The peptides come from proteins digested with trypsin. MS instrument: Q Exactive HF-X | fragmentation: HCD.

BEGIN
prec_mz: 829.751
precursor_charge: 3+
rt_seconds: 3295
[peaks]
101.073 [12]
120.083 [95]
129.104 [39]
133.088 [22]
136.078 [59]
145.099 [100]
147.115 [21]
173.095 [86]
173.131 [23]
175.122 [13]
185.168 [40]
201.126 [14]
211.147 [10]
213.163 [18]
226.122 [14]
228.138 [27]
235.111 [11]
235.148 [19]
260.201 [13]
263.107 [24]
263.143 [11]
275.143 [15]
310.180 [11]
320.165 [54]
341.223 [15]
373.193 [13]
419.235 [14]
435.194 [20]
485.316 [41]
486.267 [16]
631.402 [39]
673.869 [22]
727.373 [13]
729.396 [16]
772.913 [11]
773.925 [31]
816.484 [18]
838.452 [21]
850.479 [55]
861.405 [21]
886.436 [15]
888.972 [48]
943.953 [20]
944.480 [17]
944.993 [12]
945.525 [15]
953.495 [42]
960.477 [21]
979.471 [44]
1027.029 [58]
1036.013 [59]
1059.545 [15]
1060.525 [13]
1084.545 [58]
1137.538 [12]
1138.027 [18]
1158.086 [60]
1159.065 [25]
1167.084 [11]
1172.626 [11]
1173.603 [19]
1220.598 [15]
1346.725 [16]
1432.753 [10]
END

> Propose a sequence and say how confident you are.
- TAFDFETESLGTDKEGQPVFLR (prob. 0.99)

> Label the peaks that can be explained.
y1 +R = 175.122, y5 = 631.402, y7 +GQ = 816.484, y8 +E = 945.525, y12 = 1346.725, y12^2 = 673.869, y14^2 +SL = 773.925, y15^2 +E = 838.452, y16^2 +T = 888.972, y17^2 +E = 953.495, y18^2 +F = 1027.029, y19^2 +D = 1084.545, y20^2 +F = 1158.086, b2 +TA = 173.095, b3 +F = 320.165, b4 +D = 435.194, y17-18^2 = 944.480, a2 = 145.099, int SL-28 = 173.131, int SL = 201.126, int QP = 226.122, int FD-28 = 235.111, int FD = 263.107, imm(Q) = 101.073, imm(F) = 120.083
Probably mixed in: IPFQLVVGDEEVANK/2 at m/z 829.45, with y1 = 147.115, b2 = 211.147, y8 = 861.405, y9 = 960.477, y10 = 1059.545, y11 = 1172.626